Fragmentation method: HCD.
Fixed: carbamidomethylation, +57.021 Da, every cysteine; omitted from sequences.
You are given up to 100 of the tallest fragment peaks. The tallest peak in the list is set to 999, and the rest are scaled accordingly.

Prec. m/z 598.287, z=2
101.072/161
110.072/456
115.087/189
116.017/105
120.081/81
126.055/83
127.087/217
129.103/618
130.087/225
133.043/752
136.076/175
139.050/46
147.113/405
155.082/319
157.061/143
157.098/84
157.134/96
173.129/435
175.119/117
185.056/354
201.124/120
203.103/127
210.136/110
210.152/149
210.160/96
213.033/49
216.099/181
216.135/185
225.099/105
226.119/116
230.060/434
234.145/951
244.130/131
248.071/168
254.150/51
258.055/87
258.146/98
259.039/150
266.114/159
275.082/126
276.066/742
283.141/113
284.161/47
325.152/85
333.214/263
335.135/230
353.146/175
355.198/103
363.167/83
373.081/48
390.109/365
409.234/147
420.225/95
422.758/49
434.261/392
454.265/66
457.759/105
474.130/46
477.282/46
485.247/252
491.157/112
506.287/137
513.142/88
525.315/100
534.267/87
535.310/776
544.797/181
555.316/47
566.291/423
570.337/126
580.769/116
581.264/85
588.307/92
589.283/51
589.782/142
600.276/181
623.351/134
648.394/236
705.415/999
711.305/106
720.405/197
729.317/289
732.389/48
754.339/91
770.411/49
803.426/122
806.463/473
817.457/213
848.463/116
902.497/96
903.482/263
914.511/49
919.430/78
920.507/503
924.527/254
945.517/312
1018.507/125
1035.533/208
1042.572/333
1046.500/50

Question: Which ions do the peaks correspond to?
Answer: y1 +K 147.11 | y2 +S 234.15 | y3 +V 333.21 | y4 +T 434.26 | y5 +T 535.31 | y6 +I 648.39 | y7 +G 705.42 | y8 +T 806.46 | y9 +N 920.51 | y10 +D 1035.53 | b2 +CD 276.07 | b3 +N 390.11 | b4 +T 491.16 | y1-H2O 129.10 | y1-NH3 130.09 | y2-H2O 216.14 | y9-H2O 902.50 | y9-NH3 903.48 | y10-NH3 1018.51 | b2-H2O 258.06 | b3-NH3 373.08 | b4-NH3 474.13 | a1 133.04 | a2 248.07 | precursor-H2O++ 589.28 | internal-TV-CO 173.13 | internal-TV 201.12 | internal-TT 203.10 | internal-NT 216.10

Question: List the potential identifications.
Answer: CDNTGITTVSK, 99%

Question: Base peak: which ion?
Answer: It is y7 at m/z 705.415: the last 7 residues (GITTVSK), charge 1+.

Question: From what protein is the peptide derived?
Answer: Myeloperoxidase (MPO, P05164), residues 704 to 714.